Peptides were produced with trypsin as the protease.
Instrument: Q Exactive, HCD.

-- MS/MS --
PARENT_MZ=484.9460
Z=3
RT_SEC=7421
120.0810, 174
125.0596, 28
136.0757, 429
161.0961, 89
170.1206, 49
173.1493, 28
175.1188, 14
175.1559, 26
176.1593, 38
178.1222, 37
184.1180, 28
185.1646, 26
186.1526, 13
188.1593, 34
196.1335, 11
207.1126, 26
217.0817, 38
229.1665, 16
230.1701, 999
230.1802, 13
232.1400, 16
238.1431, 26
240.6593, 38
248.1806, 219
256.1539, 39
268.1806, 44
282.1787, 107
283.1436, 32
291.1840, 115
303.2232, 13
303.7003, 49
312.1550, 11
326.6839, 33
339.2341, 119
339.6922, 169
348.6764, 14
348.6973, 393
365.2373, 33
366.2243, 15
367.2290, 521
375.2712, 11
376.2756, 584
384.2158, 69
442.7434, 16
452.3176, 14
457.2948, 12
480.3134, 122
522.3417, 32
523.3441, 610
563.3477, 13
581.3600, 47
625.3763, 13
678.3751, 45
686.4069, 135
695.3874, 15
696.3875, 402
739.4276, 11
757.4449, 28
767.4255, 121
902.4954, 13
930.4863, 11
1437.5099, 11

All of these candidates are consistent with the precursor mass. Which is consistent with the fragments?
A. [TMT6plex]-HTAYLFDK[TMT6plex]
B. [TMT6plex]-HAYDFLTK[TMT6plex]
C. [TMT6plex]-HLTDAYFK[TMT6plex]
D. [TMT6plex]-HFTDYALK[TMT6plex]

Candidate C.

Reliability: near certain
Fragment ions: 120.0810 [F immonium]; 136.0757 [Y immonium]; 184.1180 [b(1)++]; 217.0817 [int. TD]; 230.1701 [whole tag]; 240.6593 [b(2)++]; 282.1787 [b(3)-H2O++]; 291.1840 [b(3)++]; 339.2341 [a(1)]; 339.6922 [b(4)-H2O++]; 348.6973 [b(4)++]; 367.2290 [b(1)]; 376.2756 [y(1)]; 384.2158 [b(5)++]; 452.3176 [a(2)]; 480.3134 [b(2)]; 523.3441 [y(2)]; 563.3477 [b(3)-H2O]; 581.3600 [b(3)]; 678.3751 [b(4)-H2O]; 686.4069 [y(3)]; 696.3875 [b(4)]; 739.4276 [a(5)]; 757.4449 [y(4)]; 767.4255 [b(5)]; 902.4954 [a(6)]; 930.4863 [b(6)]